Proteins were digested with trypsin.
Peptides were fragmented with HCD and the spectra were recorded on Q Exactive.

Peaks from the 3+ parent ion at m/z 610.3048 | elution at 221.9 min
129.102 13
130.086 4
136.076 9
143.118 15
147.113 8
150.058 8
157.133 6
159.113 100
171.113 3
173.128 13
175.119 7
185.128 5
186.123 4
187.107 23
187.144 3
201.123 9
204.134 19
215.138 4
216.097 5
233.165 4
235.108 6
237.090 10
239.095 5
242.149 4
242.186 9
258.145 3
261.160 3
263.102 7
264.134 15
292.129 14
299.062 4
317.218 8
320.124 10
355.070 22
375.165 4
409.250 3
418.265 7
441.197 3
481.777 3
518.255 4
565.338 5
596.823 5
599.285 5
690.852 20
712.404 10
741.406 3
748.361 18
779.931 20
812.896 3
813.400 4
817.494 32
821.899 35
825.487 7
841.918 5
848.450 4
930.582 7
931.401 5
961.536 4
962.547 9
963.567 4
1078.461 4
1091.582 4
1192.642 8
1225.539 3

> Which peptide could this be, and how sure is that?
SVFDGMTEHLFFTLGK, probability 99%

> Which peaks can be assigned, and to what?
129.102  y1-H2O
130.086  y1-NH3
143.118  int LG-CO
147.113  y1
159.113  y3++
171.113  int LG
186.123  y2-H2O
187.107  b2
187.144  int TL-CO
201.123  y4-NH3++
204.134  y2
215.138  int TL
233.165  int LF-CO
235.108  int FD-CO
261.160  int LF
263.102  int FD
317.218  y3
320.124  int FDG
418.265  y4
481.777  y8++
565.338  y5
596.823  y10++
690.852  y12++
712.404  y6
748.361  y13++
812.896  y14-H2O++
813.400  y14-H2O++ M+1
821.899  y14++
825.487  y7
962.547  y8
1091.582  y9
1192.642  y10

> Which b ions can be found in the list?
b2.

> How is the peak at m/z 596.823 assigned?
mz=596.823; ion=y10++; description=the last 10 residues (TEHLFFTLGK), charge 2+